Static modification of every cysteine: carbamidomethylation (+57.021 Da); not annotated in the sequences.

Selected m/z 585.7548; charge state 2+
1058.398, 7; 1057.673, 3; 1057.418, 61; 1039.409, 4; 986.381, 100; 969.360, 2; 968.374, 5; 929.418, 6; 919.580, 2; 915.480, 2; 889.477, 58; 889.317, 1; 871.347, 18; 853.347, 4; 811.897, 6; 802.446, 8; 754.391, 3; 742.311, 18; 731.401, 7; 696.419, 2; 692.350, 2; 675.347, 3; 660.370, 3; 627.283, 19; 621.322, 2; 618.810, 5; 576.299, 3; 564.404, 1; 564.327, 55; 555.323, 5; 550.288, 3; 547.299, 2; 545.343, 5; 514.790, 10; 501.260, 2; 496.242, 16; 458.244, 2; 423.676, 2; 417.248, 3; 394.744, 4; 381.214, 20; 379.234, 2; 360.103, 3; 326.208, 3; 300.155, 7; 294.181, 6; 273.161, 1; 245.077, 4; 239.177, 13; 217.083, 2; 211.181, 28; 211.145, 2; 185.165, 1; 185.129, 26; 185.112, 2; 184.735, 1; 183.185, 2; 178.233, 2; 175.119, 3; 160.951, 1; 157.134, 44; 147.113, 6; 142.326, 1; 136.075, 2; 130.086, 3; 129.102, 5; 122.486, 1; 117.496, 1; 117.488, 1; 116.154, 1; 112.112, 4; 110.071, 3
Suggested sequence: ALDEMDYEGK, 0.90
PTMs: none; Formula: C49H75N11O20S; Theoretical neutral mass: 1169.4911 Da; Mass error: +3.4 ppm; Observed mass: 1169.495 Da; Order not fixed by the main ion series: A1-L2, M5-D6, Y7-G9
Peak labels: 147.113 -> y(1), 496.242 -> y(4), 742.311 -> y(6), 871.347 -> y(7), 986.381 -> y(8), 185.129 -> b(2), 300.155 -> b(3), 129.102 -> y(1)-18, 130.086 -> y(1)-17, 853.347 -> y(7)-18, 968.374 -> y(8)-18, 969.360 -> y(8)-17, 157.134 -> a(2), 136.075 -> Y immonium

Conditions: The digestion used trypsin. Recorded with HCD fragmentation (instrument: Orbitrap Fusion Lumos).